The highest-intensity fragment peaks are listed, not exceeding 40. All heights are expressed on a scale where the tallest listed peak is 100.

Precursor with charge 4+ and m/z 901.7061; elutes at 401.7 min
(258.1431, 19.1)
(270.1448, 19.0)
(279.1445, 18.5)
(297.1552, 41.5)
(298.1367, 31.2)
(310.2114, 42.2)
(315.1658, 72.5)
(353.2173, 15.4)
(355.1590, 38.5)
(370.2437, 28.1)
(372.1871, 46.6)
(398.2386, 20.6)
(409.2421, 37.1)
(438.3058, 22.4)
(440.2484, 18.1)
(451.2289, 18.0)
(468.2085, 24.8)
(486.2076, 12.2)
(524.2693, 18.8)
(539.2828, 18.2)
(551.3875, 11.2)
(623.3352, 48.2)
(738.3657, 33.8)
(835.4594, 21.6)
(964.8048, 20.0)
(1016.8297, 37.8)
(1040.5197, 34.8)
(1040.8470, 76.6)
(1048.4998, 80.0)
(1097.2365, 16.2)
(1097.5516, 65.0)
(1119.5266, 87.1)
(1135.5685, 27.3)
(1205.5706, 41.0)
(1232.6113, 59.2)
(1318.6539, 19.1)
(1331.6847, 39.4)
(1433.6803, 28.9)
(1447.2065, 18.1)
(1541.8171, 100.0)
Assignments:
409.2421  y3 +YVK
524.2693  y4 +D
623.3352  y5 +V
738.3657  y6 +D
1048.4998  y8 +FY
1119.5266  y9 +A
1232.6113  y10 +I
1331.6847  y11 +V
1541.8171  y13 +PL
835.4594  y14 2+ +K
964.8048  y24 3+
1016.8297  y26 3+ +GV
1040.5197  y27 3+ +A
315.1658  b3 +NSL
372.1871  b4 +G
297.1552  b3-H2O
298.1367  b3-NH3
355.1590  b4-NH3
539.2828  b6-NH3
258.1431  int(EK)
310.2114  int(PLV)
438.3058  int(KPLV)
1040.8470  y27 3+ isotope
Call: NSLGLAGVMTDNNKDQFEKPLVIAFYDVDYVK
How sure: highly likely
Also possible: none in contention
Calculated mass: 3602.7967 Da | Matched intensity: 72% | Residues whose order the peaks leave open: N1-L3, G7-V8, M9-E18, P20-L21, F25-Y26, Y30-K32

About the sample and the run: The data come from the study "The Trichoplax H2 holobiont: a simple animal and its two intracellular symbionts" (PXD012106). Sample origin: Trichoplax sp. H2. Conditions of this sample: material: whole animals. Proteins were digested with trypsin. The peptide ions were fragmented by HCD; the mass spectrometer was Q Exactive.